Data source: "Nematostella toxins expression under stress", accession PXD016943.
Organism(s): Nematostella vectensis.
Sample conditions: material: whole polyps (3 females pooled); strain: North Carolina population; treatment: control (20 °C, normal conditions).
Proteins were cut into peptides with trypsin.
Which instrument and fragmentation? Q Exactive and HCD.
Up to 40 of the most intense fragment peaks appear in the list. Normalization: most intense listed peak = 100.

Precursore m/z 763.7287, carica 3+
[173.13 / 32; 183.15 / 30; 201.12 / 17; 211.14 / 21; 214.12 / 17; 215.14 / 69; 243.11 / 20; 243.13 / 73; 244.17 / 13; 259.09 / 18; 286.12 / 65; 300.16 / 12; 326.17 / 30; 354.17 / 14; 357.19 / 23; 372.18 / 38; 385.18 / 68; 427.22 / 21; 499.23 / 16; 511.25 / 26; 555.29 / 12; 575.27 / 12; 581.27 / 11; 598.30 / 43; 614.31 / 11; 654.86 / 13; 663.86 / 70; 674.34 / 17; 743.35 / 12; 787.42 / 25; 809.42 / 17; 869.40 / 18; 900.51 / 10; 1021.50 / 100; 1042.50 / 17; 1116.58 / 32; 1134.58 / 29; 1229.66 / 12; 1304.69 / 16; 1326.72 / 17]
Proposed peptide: IEELEELEGILPDGENSFKK
Probability correct: 90%
Modified residues: none | Elemental formula: C101H161N23O37 | Monoisotopic mass: 2288.1424 Da | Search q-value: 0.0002 | From protein: Gelsolin-like domain-containing protein (NEMVEDRAFT_v1g243391, A7S7K4) | Residues: 246-265 | Order not shown by the fragments: I1-E2, L4-E5, L7-E8, P12-D13, G14-K20
Assignments: 183.15 -> internal LP-CO, 211.14 -> internal LP, 215.14 -> a2, 243.13 -> b2, 259.09 -> internal EE, 300.16 -> internal LEG, 326.17 -> internal LPD, 354.17 -> b3-H2O, 372.18 -> b3, 511.25 -> y9^2+, 614.31 -> b5, 743.35 -> b6, 809.42 -> y7, 1021.50 -> y9, 1042.50 -> b9, 1116.58 -> y10-H2O, 1134.58 -> y10, 1229.66 -> y11-H2O, 1304.69 -> y12